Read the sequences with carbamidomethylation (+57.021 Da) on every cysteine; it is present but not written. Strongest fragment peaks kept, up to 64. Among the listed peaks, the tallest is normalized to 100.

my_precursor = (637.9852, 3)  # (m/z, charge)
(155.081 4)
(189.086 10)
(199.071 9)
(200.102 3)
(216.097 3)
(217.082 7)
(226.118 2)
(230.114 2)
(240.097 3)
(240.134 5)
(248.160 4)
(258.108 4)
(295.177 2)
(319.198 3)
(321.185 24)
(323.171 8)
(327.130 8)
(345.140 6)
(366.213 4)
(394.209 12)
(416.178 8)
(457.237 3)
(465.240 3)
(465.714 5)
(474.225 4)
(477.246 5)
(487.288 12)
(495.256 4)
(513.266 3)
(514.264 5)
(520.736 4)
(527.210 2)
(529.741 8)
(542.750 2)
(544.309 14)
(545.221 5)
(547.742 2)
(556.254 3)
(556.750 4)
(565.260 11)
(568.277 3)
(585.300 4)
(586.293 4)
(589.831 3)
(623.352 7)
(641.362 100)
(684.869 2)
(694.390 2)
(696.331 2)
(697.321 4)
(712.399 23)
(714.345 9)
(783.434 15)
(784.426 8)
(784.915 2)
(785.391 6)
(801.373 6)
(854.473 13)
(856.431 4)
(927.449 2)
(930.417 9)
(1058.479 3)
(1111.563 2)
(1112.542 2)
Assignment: DTQAEKQEQAAAPGPAATK (confidence 0.99)
Modifications: none
Molecular formula: C79H130N24O31
Monoisotopic mass: 1910.9334 Da
Precursor error: +0.2 ppm
Backbone bonds with an ion: 14 of 18
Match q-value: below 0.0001
From protein: Cell cycle exit and neuronal differentiation protein 1 (Cend1, Q9JKC6)
Protein's organism: Mus musculus
Order taken from the database: D1-T2, K6-Q7, P15-A16, T18-K19
Ions assigned: int(PG) (155.081); a2 (189.086); b2-H2O (199.071); int(QA) (200.102); b2 (217.082); int(APG) (226.118); int(TQ) (230.114); int(QE-H2O) (240.097); int(AAP) (240.134); y2 (248.160); int(QE) (258.108); y3 (319.198); y7++ (321.185); int(APGP) (323.171); b3-H2O (327.130); b3 (345.140); int(PGPAA) (394.209); b4 (416.178); b8++ (465.714); y5 (487.288); int(PGPAAT) (495.256); int(KQEQ) (514.264); b9-H2O++ (520.736); b5-H2O (527.210); b9++ (529.741); y6 (544.309); b5 (545.221); b10-H2O++ (556.254); b10-NH3++ (556.750); b10++ (565.260); y7-H2O (623.352); y7 (641.362); y8-H2O (694.390); y8 (712.399); y9 (783.434); b7 (801.373); y10 (854.473); b8 (930.417); b9 (1058.479)

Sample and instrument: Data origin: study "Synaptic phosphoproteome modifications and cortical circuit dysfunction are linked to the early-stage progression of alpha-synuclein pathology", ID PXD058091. This sample is of Mus musculus origin. Mice were injected in the cortex or striatum with mouse alpha-synuclein preformed fibrils (PFFs) or monomeric alpha-synuclein as control to model early synucleinopathy. Phosphoproteomics of sensorimotor cortex homogenates 3 months post-injection compares PFF- versus monomer-injected animals for each injection site. Peptides were produced with trypsin as the protease. The mass spectrometer used was Orbitrap Fusion Lumos, with HCD as the fragmentation method.